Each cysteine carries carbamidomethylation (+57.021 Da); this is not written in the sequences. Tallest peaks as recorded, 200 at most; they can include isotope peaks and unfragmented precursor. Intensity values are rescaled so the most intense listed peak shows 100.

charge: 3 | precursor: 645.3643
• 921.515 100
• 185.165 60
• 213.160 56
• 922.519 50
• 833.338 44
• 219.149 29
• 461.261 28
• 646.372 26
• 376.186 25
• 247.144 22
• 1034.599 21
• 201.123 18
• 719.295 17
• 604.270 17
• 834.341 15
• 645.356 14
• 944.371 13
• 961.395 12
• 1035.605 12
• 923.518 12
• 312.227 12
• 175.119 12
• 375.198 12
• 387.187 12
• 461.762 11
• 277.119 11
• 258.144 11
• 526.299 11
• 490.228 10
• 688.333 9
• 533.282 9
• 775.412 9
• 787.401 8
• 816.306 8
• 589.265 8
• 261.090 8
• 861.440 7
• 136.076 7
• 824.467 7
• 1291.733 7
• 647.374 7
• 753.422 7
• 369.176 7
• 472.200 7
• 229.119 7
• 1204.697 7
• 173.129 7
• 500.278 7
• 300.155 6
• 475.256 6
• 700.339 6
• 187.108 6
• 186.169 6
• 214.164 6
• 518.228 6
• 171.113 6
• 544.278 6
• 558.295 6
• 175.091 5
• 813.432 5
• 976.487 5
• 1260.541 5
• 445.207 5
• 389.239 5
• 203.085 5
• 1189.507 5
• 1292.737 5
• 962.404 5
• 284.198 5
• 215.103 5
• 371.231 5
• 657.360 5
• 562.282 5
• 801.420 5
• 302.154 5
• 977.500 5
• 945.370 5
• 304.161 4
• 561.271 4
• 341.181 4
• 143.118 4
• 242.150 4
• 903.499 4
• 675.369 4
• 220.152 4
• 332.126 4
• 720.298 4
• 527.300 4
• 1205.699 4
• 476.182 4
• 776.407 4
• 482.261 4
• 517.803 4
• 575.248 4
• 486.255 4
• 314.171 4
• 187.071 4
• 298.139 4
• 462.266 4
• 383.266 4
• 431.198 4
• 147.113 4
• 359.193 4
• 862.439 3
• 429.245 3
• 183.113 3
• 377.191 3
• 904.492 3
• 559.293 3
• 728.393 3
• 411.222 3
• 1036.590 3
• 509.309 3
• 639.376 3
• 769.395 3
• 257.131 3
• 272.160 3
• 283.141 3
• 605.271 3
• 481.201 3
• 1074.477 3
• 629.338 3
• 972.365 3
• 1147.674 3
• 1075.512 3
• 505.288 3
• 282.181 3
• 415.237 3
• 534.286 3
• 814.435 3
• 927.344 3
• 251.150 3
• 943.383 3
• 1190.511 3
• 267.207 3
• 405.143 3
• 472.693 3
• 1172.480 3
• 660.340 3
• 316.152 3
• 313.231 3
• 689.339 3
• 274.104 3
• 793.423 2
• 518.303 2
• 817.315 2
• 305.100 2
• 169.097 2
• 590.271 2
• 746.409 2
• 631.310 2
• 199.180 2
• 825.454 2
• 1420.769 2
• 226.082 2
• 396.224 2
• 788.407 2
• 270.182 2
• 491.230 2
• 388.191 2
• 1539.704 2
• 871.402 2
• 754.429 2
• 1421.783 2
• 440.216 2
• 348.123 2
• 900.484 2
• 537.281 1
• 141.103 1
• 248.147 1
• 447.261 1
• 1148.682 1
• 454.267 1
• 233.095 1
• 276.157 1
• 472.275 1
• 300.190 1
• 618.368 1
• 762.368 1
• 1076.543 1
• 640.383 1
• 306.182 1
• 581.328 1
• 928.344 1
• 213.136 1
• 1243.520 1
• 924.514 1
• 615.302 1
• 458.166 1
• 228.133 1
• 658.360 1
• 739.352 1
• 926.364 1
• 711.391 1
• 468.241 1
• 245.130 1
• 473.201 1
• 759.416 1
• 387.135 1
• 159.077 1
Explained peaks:
147.113: y1 +K
276.157: y2 +E
389.239: y3 +L
526.299: y4 +H
639.376: y5 +L
753.422: y6 +N
824.467: y7 +A
921.515: y8 +P
461.261: y8^2+
1034.599: y9 +I
517.803: y9^2+
1147.674: y10 +I
1204.697: y11 +G
1291.733: y12 +S
1420.769: y13 +E
213.160: b2 +VL
312.227: b3 +V
383.266: b4 +A
787.401: b8
900.484: b9 +I
258.144: y2-18
371.231: y3-18
903.499: y8-18
769.395: b8-18
185.165: a2
274.104: int(ESG)
282.181: int(IPA)
283.141: int(PAN)
284.198: int(LVA)
302.154: int(VAM)
332.126: int(AME)
348.123: int(MES)
387.187: int(ESGI)
396.224: int(IPAN)
405.143: int(MESG)
415.237: int(LVAM)
431.198: int(VAME)
533.282: int(PANLH)
186.169: a2 M+1
214.164: b2 M+1
313.231: b3 M+1
388.191: int(ESGI) M+1
461.762: y8^2+ M+1
462.266: y8^2+ M+2
518.303: y9^2+ M+1
527.300: y4 M+1
534.286: int(PANLH) M+1
640.383: y5 M+1
754.429: y6 M+1
788.407: b8 M+1
922.519: y8 M+1
923.518: y8 M+2
924.514: y8 M+3
1035.605: y9 M+1
1148.682: y10 M+1
1205.699: y11 M+1
1292.737: y12 M+1
1421.783: y13 M+1
Peptide matches:
#1 VLVAMESGIIPANLHLEK (99%)
Modified residues: none | Precursor error: +0.2 ppm | Intensity explained: 43% | Backbone bonds with an ion: 16 of 17 | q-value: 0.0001 | Protein: Fatty acid synthase (PSYICH_LOCUS3221, A0A9P0G9W7) | Protein positions: 346-363 | Precursor neutral mass: 1933.071 Da
Probably mixed in: VFEVSLADLQNDNDAER (3+), giving y1 175.119, b2 247.144, y2 304.161, y3 375.198, b3 376.186, b4 475.256, y4 490.228, y5 604.270, b6 675.369, y6 719.295, b7 746.409, y7 833.338, b8 861.440, y8 961.395, y9 1074.477, y10 1189.507, y11 1260.541

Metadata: Species: Psylliodes chrysocephalus. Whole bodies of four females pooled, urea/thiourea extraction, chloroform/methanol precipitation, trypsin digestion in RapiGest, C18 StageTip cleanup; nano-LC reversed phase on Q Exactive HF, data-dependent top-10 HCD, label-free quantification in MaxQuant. Sample conditions: material: whole body, adult females (pool of 4). The proteins had been digested by trypsin. Frag. method: HCD.